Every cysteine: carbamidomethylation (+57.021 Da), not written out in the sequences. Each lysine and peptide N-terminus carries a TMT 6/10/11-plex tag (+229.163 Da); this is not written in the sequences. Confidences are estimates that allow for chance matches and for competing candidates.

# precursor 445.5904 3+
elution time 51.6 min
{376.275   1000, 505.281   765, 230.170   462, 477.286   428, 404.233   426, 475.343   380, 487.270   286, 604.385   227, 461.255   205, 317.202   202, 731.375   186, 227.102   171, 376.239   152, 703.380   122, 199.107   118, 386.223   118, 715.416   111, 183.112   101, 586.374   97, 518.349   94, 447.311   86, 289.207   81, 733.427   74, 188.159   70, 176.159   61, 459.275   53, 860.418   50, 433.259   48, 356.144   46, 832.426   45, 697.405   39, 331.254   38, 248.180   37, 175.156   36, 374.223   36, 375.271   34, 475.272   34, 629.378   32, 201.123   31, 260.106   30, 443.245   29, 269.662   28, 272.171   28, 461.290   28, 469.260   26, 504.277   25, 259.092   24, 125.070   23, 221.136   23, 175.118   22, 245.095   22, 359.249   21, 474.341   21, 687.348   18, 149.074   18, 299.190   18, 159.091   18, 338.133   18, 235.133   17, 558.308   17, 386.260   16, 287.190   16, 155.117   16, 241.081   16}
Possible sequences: {"SSTPEEVK": "99%"}
Modified residues: only the fixed ones
Formula: C52[13C]8H101N11[15N]2O20
Intensity explained: 79%
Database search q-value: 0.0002
From protein: Cofilin-1 (CFL1, P23528)
Peak annotations:
mz,ion
376.275,y1+
475.343,y2+
604.385,y3+
733.427,y4+
317.202,b1+
404.233,b2+
505.281,b3+
731.375,b5+
860.418,b6+
359.249,y1-NH3+
586.374,y3-H2O+
715.416,y4-H2O+
386.223,b2-H2O+
487.270,b3-H2O+
289.207,a1+
376.239,a2+
477.286,a3+
703.380,a5+
832.426,a6+
199.107,int TP
227.102,int PE
241.081,int EE-H2O
259.092,int EE
338.133,int PEE-H2O
356.144,int PEE
230.170,cleaved tag

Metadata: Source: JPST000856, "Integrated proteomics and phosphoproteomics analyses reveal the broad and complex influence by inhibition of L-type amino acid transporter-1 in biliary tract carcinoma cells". Biological source: Homo sapiens. Recorded for this sample: strain: KKU-100; material: biliary tract cancer cells; extract: whole proteome. The digestion used trypsin. Instrument of acquisition: Q Exactive.